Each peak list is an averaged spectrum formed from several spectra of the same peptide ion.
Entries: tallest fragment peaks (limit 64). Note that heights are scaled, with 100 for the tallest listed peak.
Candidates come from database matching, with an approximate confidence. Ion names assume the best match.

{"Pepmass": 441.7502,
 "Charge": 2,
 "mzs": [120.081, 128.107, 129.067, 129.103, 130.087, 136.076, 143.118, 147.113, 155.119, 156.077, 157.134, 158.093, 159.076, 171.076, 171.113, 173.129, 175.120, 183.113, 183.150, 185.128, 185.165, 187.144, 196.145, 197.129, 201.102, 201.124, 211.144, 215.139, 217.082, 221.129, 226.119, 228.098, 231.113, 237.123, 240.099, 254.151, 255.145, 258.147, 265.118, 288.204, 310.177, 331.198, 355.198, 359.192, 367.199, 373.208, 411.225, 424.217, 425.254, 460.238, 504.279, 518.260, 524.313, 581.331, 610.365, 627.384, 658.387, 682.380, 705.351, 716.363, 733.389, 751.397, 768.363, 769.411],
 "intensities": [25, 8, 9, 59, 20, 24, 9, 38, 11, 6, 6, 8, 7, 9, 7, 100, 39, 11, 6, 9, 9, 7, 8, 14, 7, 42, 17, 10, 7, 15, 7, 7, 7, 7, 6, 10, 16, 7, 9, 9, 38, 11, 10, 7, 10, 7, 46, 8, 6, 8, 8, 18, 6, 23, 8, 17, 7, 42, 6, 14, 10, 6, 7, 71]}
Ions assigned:
129.103  y1-H2O
130.087  y1-NH3
136.076  imm(Y)
143.118  int GI-CO
147.113  y1
159.076  int TG
171.113  int GI
173.129  a2
183.113  b2-H2O
187.144  int IT-CO
197.129  int IT-H2O
201.124  b2
215.139  int IT
237.123  int TY-CO
265.118  int TY
310.177  y2
331.198  a4
359.192  b4
373.208  int TGIT
411.225  y3
524.313  y4
581.331  y5
682.380  y6
751.397  y7-H2O
769.411  y7
First choice: ISTGITYK, 99%
Modifications: none
Elemental formula: C40H67N9O13
Monoisotopic mass: 881.4858 Da
Explained intensity: 60%

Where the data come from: The sample material stems from Escherichia coli. Method used for fragmentation: HCD.